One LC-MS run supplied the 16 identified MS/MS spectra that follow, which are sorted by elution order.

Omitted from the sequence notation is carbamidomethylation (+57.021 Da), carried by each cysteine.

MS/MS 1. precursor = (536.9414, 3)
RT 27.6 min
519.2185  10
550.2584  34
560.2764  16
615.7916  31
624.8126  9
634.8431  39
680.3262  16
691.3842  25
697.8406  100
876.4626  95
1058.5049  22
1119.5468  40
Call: TLFQNEPTKPDYR
Match probability: 90%
Error: +5.0 ppm
Intensity explained: 75%
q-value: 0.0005
Peak annotations:
519.2185	internal FQNE
550.2584	y4
560.2764	y9^2
615.7916	y10-NH3^2
697.8406	y11^2
876.4626	y7
1119.5468	y9

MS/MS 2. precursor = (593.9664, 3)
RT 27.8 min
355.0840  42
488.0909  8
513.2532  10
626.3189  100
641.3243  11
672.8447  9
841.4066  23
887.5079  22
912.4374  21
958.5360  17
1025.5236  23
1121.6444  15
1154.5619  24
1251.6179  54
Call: AQISEPELAAEHEEVK
Match probability: 90%
Error: +4.9 ppm
Intensity explained: 67%
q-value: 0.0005
Peak annotations:
626.3189	b6
641.3243	y5
841.4066	y7
912.4374	y8
1025.5236	y9
1154.5619	y10
1251.6179	y11

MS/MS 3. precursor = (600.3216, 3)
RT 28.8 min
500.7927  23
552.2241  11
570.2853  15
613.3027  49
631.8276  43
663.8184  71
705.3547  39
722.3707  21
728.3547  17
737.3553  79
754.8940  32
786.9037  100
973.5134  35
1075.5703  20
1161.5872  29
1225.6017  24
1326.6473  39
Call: ILVFTSTSDIHM(+15.99)KYK
Match probability: 90%
Error: +5.3 ppm
Intensity explained: 85%
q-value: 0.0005
Peak annotations:
613.3027	y10^2
631.8276	y11-CH4SO^2
663.8184	y11^2
705.3547	y5-NH3
722.3707	y5
728.3547	y12-H2O^2
737.3553	y12^2
754.8940	y13-CH4SO^2
786.9037	y13^2
973.5134	y8-CH4SO
1225.6017	y10
1326.6473	y11

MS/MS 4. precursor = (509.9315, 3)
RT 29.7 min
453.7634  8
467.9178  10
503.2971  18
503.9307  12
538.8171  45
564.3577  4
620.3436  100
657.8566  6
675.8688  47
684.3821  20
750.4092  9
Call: CQYAVRGELYLR
Match probability: 99%
Error: +4.1 ppm
Intensity explained: 94%
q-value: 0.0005
Peak annotations:
453.7634	y7^2
503.2971	y8^2
503.9307	precursor-H2O^3
538.8171	y9^2
564.3577	y4
620.3436	y10^2
675.8688	y11-NH3^2
684.3821	y11^2
750.4092	y6

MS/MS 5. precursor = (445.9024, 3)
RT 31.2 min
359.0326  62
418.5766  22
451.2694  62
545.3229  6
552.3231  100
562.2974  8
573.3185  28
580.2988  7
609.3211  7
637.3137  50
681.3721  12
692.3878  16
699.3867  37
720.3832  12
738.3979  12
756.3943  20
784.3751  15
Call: LRM(+15.99)YGFTYLR
Match probability: 90%
Error: +3.6 ppm
Intensity explained: 76%
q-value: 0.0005
Peak annotations:
451.2694	y3
552.3231	y4
573.3185	b5-CH4SO
580.2988	b4
609.3211	a5
637.3137	b5
681.3721	y5-H2O
699.3867	y5
720.3832	b6-CH4SO
738.3979	y6-H2O
756.3943	y6
784.3751	b6

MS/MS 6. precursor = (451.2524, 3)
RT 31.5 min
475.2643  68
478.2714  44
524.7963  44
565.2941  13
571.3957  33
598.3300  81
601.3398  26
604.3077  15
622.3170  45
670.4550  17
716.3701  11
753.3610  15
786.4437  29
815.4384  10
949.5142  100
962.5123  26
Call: GVFVYLRGPESK
Match probability: 90%
Error: +4.3 ppm
Intensity explained: 56%
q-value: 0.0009
Peak annotations:
475.2643	y8^2
524.7963	y9^2
598.3300	y10^2
786.4437	y7
949.5142	y8

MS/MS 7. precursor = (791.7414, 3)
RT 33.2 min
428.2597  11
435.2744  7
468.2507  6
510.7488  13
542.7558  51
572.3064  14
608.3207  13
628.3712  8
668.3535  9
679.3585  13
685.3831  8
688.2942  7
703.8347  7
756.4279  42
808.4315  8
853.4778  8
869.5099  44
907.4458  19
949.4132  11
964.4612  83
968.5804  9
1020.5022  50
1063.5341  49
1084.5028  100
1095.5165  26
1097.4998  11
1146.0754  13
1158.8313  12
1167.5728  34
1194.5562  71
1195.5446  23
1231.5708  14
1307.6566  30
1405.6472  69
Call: ALKDSIQIVSSFPDM(+15.99)EKAYSK
Match probability: 90%
Error: +3.8 ppm
Intensity explained: 48%
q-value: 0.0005
Peak annotations:
468.2507	y4
542.7558	y9^2
628.3712	b6
756.4279	b7
869.5099	b8
968.5804	b9
1020.5022	y9-CH4SO
1084.5028	y9
1167.5728	y10-CH4SO
1231.5708	y10
1405.6472	y12

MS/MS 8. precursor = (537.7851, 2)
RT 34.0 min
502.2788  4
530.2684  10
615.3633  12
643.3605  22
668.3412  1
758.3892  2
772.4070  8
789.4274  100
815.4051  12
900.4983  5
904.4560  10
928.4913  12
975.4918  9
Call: VADPREFLQ
Match probability: 99%
Error: +4.7 ppm
Intensity explained: 87%
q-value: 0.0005
Peak annotations:
643.3605	internal PREFL
668.3412	b6
772.4070	y6-NH3
789.4274	y6
815.4051	b7
900.4983	a8
904.4560	y7
928.4913	b8
975.4918	y8

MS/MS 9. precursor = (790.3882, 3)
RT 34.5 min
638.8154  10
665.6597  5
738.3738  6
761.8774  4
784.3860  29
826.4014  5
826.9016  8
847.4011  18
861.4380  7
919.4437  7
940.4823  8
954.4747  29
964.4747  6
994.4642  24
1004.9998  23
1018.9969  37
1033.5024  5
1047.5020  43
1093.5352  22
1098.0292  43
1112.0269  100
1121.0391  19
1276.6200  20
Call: IFDRADEFVPERFVGEEGEK
Match probability: 99%
Error: +3.9 ppm
Intensity explained: 78%
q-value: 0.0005
Peak annotations:
638.8154	y11^2
738.3738	b12^2
761.8774	y13^2
784.3860	precursor-H2O^3
826.4014	y14^2
826.9016	y14^2+i
847.4011	b7
861.4380	b14^2
919.4437	y16^2
954.4747	b16^2
994.4642	b8
1018.9969	b17^2
1033.5024	y9-NH3
1047.5020	b18^2
1093.5352	b9
1112.0269	b19^2
1276.6200	y11

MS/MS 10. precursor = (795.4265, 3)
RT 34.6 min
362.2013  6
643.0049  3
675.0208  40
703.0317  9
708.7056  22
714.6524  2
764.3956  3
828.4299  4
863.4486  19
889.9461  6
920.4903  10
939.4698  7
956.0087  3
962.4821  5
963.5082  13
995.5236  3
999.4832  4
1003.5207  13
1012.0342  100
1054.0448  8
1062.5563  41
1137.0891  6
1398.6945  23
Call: LFTPSLAQKYEELYRQNGVK
Match probability: 90%
Error: +1.7 ppm
Intensity explained: 83%
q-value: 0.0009
Peak annotations:
675.0208	y17^3
708.7056	y18^3
863.4486	y14^2
920.4903	b15^2
963.5082	y16^2
1003.5207	y17-NH3^2
1012.0342	y17^2
1054.0448	y18-NH3^2
1062.5563	y18^2
1398.6945	y11

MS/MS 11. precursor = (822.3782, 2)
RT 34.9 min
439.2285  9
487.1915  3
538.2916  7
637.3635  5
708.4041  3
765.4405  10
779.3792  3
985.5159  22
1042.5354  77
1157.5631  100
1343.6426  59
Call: NDAWDGYGGAVVYTR
Match probability: 99%
Error: +2.6 ppm
Intensity explained: 99%
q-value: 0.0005
Peak annotations:
439.2285	y3
487.1915	b4
538.2916	y4
637.3635	y5
708.4041	y6
765.4405	y7
985.5159	y9
1042.5354	y10
1157.5631	y11
1343.6426	y12

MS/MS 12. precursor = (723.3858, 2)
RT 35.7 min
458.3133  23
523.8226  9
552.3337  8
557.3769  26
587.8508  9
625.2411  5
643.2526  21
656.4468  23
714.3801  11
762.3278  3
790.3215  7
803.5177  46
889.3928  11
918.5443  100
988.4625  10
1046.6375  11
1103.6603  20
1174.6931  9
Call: (-17.03)-QCAGKDFVVLVAR
Match probability: 99%
Error: +5.1 ppm
Intensity explained: 100%
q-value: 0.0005
Peak annotations:
458.3133	y4
523.8226	y9^2
552.3337	y10^2
557.3769	y5
587.8508	y11^2
625.2411	b6-H2O
643.2526	b6
656.4468	y6
714.3801	precursor-H2O^2
762.3278	a7
790.3215	b7
803.5177	y7
889.3928	b8
918.5443	y8
988.4625	b9
1046.6375	y9
1103.6603	y10
1174.6931	y11

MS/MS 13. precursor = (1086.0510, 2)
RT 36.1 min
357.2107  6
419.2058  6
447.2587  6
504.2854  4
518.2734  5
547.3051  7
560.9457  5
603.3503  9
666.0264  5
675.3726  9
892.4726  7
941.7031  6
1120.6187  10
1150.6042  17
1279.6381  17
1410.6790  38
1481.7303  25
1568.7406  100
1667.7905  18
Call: LKDFVSAMESSSTIQSEIAK
Match probability: 90%
Error: +2.2 ppm
Intensity explained: 86%
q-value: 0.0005
Peak annotations:
357.2107	b3
504.2854	b4
547.3051	y5
603.3503	b5
675.3726	y6
892.4726	b8
1150.6042	y11
1279.6381	y12
1410.6790	y13
1481.7303	y14
1568.7406	y15
1667.7905	y16

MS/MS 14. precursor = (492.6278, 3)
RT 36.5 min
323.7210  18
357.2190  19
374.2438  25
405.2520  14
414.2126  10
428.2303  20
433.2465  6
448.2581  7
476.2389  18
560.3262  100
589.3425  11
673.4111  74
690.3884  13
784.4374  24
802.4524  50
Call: LKYVGLELWQVK
Match probability: 90%
Error: +4.6 ppm
Intensity explained: 83%
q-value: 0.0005
Peak annotations:
357.2190	y3-NH3
374.2438	y3
405.2520	b3
428.2303	internal LWQ
433.2465	internal YVGL
448.2581	internal KYVG
560.3262	y4
673.4111	y5
784.4374	y6-H2O
802.4524	y6

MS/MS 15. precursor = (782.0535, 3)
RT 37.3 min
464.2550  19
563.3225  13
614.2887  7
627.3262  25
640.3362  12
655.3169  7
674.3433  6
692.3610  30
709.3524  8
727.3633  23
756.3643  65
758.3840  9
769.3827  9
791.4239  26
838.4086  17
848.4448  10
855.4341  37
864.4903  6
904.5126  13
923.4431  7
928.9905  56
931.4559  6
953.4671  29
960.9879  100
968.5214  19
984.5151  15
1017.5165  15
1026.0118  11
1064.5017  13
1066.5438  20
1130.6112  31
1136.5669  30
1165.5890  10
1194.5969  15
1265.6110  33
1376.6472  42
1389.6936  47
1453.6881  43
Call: FFEPEIKGDSPELVEYIGM(+15.99)K
Match probability: 90%
Error: +1.8 ppm
Intensity explained: 71%
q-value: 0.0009
Peak annotations:
464.2550	y4
563.3225	y5-CH4SO
627.3262	y5
640.3362	internal PEIKGD
692.3610	y6-CH4SO
727.3633	y13^2
756.3643	y6
838.4086	y7-NH3
855.4341	y7
928.9905	y17-CH4SO^2
931.4559	b8-NH3
960.9879	y17^2
968.5214	y8
1017.5165	b18-NH3^2
1026.0118	b18^2
1130.6112	y10-CH4SO
1194.5969	y10
1376.6472	b12
1389.6936	y13-CH4SO
1453.6881	y13

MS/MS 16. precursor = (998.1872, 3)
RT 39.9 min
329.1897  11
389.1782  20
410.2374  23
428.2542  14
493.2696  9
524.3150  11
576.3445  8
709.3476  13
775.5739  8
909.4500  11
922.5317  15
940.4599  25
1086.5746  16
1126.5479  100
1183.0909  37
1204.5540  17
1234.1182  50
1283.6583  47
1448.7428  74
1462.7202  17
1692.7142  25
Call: AGVTVVTIGDTVGINM(+15.99)PHEYGELVTYLK
Match probability: 90%
Error: +4.5 ppm
Intensity explained: 54%
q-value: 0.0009
Peak annotations:
410.2374	b5-H2O
428.2542	b5
524.3150	y4
922.5317	y8
940.4599	y16^2
1126.5479	y20^2
1183.0909	y21^2
1448.7428	y12

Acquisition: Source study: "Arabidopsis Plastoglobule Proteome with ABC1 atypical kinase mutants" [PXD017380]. The analysed material came from Arabidopsis thaliana. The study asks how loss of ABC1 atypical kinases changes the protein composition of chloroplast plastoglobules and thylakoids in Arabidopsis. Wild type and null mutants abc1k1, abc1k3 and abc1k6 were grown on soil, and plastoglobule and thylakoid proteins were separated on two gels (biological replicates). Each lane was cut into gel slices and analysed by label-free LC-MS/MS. For digestion, trypsin was used. Data were collected on Q Exactive.